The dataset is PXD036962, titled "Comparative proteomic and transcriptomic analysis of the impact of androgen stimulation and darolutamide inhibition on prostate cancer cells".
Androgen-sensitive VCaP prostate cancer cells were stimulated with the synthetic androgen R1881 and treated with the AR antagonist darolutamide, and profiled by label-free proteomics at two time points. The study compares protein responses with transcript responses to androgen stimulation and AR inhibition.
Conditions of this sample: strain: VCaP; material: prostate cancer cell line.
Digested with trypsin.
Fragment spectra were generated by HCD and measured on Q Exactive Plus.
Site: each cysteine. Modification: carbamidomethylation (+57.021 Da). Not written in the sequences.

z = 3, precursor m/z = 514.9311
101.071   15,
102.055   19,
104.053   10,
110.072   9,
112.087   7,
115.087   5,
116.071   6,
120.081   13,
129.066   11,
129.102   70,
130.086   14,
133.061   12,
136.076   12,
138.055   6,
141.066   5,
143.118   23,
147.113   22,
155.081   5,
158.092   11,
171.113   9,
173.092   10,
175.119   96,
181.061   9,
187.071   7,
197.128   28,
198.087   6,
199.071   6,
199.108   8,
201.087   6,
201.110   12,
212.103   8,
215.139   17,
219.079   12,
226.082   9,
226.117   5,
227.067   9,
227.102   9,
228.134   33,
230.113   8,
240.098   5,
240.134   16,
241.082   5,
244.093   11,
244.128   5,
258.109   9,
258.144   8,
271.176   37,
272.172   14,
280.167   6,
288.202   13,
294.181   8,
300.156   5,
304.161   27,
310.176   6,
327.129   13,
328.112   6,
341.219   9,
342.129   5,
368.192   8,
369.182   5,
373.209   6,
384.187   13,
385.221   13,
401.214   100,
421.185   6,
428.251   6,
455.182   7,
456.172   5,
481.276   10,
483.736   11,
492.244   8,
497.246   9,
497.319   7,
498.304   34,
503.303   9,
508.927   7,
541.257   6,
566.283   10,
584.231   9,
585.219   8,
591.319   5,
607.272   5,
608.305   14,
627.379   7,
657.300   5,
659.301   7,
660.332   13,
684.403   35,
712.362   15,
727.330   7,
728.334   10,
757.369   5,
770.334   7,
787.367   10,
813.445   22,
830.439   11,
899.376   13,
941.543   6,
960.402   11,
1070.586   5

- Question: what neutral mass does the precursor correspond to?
  The neutral mass is 1541.771 Da, from (m/z − 1.00728) × 3.

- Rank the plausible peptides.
  QDTQEKEGILPER [almost certain, 99%]

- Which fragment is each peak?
  a1 (101.071), immonium E (102.055), immonium R-17 (112.087), y1-17 (158.092), y1 (175.119), y3^2 (201.110), b2-18 (226.082), b2-17 (227.067), b2 (244.093), int(EGI) (300.156), y2 (304.161), b3-18 (327.129), b3-17 (328.112), y3-17 (384.187), y3 (401.214), b7-18^2 (421.185), int(KEGI) (428.251), b4-17 (456.172), parent-18^3 (508.927), b5-18 (584.231), b5-17 (585.219), y5 (627.379), y6 (684.403), y7 (813.445), b8-17 (899.376), y8 (941.543), y9 (1070.586)

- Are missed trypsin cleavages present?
  1 altogether: after K6.

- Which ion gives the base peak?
  It is y3 at m/z 401.214: the last 3 residues (PER), charge 1+.

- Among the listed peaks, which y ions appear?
  y1, y2, y3, y5, y6, y7, y8 and y9.